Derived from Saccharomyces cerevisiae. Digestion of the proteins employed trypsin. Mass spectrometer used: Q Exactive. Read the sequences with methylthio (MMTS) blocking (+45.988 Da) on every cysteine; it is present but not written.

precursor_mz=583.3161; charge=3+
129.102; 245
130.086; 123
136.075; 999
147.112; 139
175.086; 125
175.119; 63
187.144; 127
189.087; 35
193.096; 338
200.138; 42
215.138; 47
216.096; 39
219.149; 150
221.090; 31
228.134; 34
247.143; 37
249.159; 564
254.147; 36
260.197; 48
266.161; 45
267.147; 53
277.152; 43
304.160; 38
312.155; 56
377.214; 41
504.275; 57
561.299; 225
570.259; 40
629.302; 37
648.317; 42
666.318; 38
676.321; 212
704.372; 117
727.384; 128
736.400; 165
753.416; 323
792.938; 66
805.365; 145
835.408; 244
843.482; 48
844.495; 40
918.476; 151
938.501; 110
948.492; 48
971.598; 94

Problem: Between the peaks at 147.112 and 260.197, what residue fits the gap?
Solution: The peaks are 113.085 apart, matching leucine or isoleucine (L/I) with residue mass 113.084.

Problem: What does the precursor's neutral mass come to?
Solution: 1746.926 Da; that is (m/z − 1.00728) times 3.

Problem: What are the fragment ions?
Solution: 129.102 (y1-H2O), 130.086 (y1-NH3), 136.075 (Y immonium), 147.112 (y1), 187.144 (y3++), 249.159 (a2), 260.197 (y2), 266.161 (int HK), 277.152 (b2), 727.384 (y12-H2O++), 736.400 (y12++), 792.938 (y13++), 843.482 (y7), 971.598 (y8)

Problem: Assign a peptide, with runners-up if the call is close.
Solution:
  YIEAYHKEVNQLLK | 99%

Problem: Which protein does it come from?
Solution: Transposon Ty1-DR6 Gag-Pol polyprotein (TY1B-DR6, P0C2I3), residues 1250 to 1263; number of other genes with the same peptide: 27.

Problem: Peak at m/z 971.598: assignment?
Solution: The ion at m/z 971.598 is y8, corresponding to the last 8 residues (KEVNQLLK), charge 1+.

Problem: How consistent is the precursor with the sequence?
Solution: The m/z calculates to 583.3174, so the error is -2.3 ppm.